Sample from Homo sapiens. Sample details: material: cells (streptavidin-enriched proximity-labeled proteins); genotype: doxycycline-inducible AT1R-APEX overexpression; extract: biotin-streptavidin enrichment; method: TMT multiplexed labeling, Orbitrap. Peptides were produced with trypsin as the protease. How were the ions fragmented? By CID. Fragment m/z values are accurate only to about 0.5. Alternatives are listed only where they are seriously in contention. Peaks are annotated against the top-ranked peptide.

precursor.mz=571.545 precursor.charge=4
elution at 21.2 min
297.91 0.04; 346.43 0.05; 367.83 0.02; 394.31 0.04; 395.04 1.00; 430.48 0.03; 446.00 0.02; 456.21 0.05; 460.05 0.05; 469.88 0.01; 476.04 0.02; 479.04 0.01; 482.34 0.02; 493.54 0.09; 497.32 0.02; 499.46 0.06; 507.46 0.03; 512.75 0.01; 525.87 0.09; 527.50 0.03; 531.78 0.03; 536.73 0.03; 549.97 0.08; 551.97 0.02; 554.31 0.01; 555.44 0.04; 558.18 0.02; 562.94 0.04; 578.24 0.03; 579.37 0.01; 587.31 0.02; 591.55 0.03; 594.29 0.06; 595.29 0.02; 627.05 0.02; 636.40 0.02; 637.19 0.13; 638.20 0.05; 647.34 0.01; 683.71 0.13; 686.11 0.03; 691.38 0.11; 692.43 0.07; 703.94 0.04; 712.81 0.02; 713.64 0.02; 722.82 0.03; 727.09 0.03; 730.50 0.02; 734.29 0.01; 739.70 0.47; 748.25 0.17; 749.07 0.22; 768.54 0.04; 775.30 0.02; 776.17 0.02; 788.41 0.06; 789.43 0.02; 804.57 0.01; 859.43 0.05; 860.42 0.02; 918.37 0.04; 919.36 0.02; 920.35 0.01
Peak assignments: 594.29 -> y5, 691.38 -> y6, 788.41 -> y7, 395.04 -> y7^2, 859.43 -> y8, 683.71 -> y14^2, 637.19 -> b3, 918.37 -> b6, 748.25 -> b13^2, 739.70 -> b13-H2O^2, 595.29 -> y5 13C, 638.20 -> b3 13C, 789.43 -> y7 13C, 860.42 -> y8 13C, 919.36 -> b6 13C
Proposed peptide: [+229.1629]-DYEPPSPSPAPGAPPPPPQR (very strong, 99%)
Molecular formula: C101[13C]4H156N25[15N]O31; Matched intensity: 59%; Bonds covered: 6 of 19; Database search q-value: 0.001; Residues the ladder does not order: D1-E3, P4-S6, P7-G12, P16-R20